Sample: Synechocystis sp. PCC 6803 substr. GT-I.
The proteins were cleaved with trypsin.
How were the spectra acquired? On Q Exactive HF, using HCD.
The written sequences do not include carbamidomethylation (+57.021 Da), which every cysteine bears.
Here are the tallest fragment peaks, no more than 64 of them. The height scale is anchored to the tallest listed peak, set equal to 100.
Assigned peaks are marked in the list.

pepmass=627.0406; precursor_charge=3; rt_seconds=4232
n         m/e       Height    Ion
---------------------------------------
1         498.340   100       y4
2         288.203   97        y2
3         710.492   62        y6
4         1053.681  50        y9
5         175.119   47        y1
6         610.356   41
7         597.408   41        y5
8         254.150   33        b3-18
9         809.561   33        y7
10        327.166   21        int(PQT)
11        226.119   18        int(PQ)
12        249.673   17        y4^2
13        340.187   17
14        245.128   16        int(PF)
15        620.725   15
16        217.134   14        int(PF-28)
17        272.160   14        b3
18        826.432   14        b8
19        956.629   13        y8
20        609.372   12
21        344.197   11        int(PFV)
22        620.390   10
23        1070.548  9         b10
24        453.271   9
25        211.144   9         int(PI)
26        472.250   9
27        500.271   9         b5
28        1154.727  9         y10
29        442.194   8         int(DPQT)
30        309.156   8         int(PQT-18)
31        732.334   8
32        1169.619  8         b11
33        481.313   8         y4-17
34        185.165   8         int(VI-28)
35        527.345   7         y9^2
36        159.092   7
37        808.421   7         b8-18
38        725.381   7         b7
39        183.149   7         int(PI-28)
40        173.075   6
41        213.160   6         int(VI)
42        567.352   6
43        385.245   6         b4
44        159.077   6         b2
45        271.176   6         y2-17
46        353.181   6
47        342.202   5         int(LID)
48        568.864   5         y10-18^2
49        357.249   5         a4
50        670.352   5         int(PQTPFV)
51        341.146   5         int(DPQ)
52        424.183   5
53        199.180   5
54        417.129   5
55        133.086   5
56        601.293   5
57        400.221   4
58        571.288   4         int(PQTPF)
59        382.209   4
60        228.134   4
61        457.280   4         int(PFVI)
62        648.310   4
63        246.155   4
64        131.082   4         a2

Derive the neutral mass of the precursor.
1878.100 Da = 3 × (m/z − 1.00728).

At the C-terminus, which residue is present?
R, that is, arginine.

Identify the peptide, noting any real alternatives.
ASLIDPQTPFVIVPILR - near certain, 99%

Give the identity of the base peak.
m/z 498.340: y4, the last 4 residues (PILR), charge 1+.

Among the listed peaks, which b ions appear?
b2, b3, b4, b5, b7, b8, b10 and b11.

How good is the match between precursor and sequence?
The computed m/z is 627.0399; the error is therefore +1.1 ppm.

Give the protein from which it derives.
Uracil phosphoribosyltransferase (upp, P72753), residues 68 to 84.